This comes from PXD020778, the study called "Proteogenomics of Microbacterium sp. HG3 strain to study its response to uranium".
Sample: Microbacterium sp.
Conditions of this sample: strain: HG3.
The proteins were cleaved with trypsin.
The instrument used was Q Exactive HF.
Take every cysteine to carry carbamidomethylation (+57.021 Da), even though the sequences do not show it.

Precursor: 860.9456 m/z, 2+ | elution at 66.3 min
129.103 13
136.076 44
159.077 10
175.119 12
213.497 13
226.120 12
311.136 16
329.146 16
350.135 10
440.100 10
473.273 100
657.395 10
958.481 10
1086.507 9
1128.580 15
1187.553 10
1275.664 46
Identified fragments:
473.273  y4
657.395  y6 +AL
958.481  y9 +DAD
1128.580  y11 +AV
1275.664  y12 +F
159.077  b2 +SA
129.103  y1-H2O
329.146  b4-H2O
226.120  PQ internal
Top candidate: SASTVFAVDADALPQTK
Estimated probability: 90%
Other possibilities: n/a
Mods: none | Molecular formula: C75H121N19O27 | Error: +5.1 ppm | Intensity explained: 65% | Cleavages seen: 6 of 16 | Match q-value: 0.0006 | Observed mass: 1719.877 Da | Stretches of unproven order: S1-A2, S3-V5, A7-V8, D9-D11, A12-L13, P14-K17